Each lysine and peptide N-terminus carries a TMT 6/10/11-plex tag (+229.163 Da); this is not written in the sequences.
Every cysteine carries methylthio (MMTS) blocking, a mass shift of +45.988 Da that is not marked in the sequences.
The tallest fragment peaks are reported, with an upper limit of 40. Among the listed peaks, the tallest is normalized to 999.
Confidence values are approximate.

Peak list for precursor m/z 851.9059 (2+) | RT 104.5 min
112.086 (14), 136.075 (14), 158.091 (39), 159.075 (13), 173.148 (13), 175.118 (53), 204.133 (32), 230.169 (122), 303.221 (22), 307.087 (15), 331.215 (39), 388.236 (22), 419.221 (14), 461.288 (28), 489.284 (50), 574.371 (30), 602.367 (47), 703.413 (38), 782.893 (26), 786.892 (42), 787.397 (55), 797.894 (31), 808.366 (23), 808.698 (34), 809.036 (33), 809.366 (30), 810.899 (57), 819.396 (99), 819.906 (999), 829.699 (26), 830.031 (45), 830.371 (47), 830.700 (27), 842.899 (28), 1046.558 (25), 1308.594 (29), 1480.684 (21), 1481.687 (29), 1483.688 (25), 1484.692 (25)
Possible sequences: {"TGTLTTNQM(+15.99)SVCR": "firm"}
PTMs: oxidation on M9 | Theoretical neutral mass: 1701.8051 Da | Backbone bonds with an ion: 7 of 12 | Measured neutral mass: 1701.797 Da
Annotation:
112.09	imm(R-NH3)
158.09	y1-NH3
175.12	y1
230.17	tag ion
303.22	a1
307.09	y2-NH3
331.22	b1
388.24	b2
461.29	a3
489.28	b3
574.37	a4
602.37	b4
703.41	b5
819.91	p-CH4SO++
842.90	p-H2O++
1046.56	b8
1308.59	y12-CH4SO

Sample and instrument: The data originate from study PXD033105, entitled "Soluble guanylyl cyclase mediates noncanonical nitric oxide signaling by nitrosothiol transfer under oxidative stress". Species listed for the study: Mus musculus and Rattus norvegicus. Peptides were produced with trypsin as the protease. Acquisition was done on Q Exactive HF.